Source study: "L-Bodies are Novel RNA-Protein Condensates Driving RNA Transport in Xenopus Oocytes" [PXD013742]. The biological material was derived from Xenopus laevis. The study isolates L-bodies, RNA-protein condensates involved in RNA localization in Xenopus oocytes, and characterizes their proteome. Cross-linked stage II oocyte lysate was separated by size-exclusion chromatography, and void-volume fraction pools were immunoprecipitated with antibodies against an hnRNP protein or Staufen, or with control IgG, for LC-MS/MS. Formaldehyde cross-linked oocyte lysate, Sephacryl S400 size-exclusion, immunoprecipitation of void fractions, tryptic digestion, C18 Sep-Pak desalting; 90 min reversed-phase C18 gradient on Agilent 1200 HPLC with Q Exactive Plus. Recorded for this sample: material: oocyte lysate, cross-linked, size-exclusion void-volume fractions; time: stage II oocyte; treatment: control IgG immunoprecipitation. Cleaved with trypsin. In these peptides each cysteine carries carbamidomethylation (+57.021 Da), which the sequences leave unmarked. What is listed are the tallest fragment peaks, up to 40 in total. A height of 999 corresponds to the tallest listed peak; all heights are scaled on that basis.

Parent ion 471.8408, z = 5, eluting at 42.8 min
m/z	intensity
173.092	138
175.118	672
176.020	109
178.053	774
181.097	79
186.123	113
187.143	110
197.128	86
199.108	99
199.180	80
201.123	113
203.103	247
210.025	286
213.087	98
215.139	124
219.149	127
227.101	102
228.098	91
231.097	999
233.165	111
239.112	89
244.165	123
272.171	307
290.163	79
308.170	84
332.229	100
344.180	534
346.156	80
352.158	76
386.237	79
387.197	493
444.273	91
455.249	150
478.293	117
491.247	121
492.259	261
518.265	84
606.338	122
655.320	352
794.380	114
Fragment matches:
- b2, 231.097
- b3, 344.180
- y5, 655.320
- y4, 492.259
- a2, 203.103
- b4, 491.247
- y3, 332.229
- b2-18, 213.087
- internal-GIH, 308.170
- internal-CGK, 346.156
Putative peptide: TELFVAAEGIHTGQFVYCGKK [90%]
Modifications: only the fixed ones
Molecular formula: C107H163N27O31S
Theoretical neutral mass: 2354.1729 Da
Precursor mass error: -2.2 ppm
Share of listed intensity explained: 36%
Backbone bonds with an ion: 6 of 20
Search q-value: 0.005
Measured neutral mass: 2354.168 Da